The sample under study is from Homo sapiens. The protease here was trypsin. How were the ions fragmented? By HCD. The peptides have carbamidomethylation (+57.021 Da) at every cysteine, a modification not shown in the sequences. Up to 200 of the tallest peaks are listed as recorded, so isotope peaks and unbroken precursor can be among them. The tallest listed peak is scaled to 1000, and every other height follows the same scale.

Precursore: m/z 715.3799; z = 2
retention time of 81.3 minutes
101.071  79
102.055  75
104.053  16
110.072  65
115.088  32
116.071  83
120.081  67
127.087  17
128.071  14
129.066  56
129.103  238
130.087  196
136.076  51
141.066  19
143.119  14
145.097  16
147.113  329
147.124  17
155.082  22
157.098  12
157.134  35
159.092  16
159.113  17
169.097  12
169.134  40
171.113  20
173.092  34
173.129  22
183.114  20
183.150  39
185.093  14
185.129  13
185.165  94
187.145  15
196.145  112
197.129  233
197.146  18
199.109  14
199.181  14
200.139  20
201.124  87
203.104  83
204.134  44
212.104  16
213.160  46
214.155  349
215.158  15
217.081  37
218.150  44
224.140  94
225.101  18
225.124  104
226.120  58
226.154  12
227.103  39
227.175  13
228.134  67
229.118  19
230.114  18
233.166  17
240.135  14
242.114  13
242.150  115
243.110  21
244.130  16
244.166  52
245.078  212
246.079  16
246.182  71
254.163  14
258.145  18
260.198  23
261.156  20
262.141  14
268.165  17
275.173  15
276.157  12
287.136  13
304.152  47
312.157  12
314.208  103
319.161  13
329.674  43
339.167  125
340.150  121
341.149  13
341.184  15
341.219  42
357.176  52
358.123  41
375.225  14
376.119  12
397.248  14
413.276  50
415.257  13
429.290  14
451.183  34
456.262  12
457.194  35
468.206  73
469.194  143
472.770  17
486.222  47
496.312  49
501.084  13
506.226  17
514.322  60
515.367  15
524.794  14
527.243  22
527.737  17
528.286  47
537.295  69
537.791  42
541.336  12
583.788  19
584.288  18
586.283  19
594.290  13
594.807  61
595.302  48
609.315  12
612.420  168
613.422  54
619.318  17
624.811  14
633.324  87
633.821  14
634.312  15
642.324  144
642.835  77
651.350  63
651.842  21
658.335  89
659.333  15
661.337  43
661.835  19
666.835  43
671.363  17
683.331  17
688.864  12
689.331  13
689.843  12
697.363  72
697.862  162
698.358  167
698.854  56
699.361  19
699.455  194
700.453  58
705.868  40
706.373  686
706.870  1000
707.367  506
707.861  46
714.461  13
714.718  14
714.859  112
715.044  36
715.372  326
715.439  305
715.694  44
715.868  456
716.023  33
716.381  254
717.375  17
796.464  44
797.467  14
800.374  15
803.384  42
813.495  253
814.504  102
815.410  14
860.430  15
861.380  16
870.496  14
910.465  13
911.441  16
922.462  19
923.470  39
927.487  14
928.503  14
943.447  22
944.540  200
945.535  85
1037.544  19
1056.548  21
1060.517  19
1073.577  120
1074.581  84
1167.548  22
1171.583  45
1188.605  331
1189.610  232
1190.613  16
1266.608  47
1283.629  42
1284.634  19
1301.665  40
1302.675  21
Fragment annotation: y1 +K = 147.113; y2 +V = 246.182; y4 +RI = 515.367; y5 +P = 612.420; y6 +S = 699.455; y7 +N = 813.495; y8 +M = 944.540; y8^2 = 472.770; y9 +E = 1073.577; y9^2 = 537.295; y10 +D = 1188.605; y10^2 = 594.807; y11^2 +L = 651.350; b2 +QL = 242.150; b3 +D = 357.176; b4 +E = 486.222; b11^2 = 642.324; y1-18 = 129.103; y1-17 = 130.087; y7-17 = 796.464; y9-17 = 1056.548; y9-18^2 = 528.286; y10-17 = 1171.583; y11-17^2 = 642.835; b2-18 = 224.140; b2-17 = 225.124; b3-18 = 339.167; b3-17 = 340.150; b4-18 = 468.206; b4-17 = 469.194; b9-18^2 = 527.243; b9-17^2 = 527.737; b10-17 = 1167.548; b10-18^2 = 583.788; b11-17 = 1266.608; b11-18^2 = 633.324; a1 = 101.071; a2 = 214.155; precursor-18^2 = 706.373; precursor-17^2 = 706.870; int(SP-28) = 157.098; int(SP) = 185.093; int(IV-28) = 185.165; int(LD-28) = 201.124; int(IV) = 213.160; int(DE-28) = 217.081; int(LD) = 229.118; int(DE) = 245.078; int(PR) = 254.163; int(DEM) = 376.119; immonium E = 102.055; immonium M = 104.053; a2 iso1 = 215.158; int(DE) iso1 = 246.079; b10-18^2 iso1 = 584.288; y5 iso1 = 613.422; b11-18^2 iso1 = 633.821; y6 iso1 = 700.453; precursor-17^2 iso1 = 707.367; y7-17 iso1 = 797.467; y7 iso1 = 814.504; y8 iso1 = 945.535; y9 iso1 = 1074.581; y10 iso1 = 1189.610; y10 iso2 = 1190.613
Shortlist:
#1 QLDEMNSPRIVK, 99%
Molecular formula: C60H104N18O20S
Monoisotopic mass: 1428.7395 Da
Protein match: Sulfotransferase 1E1 (SULT1E1, P49888)
Position in protein: 94-105
Species: Homo sapiens
Precursor neutral mass: 1428.745 Da
Residues the ladder does not order: R9-I10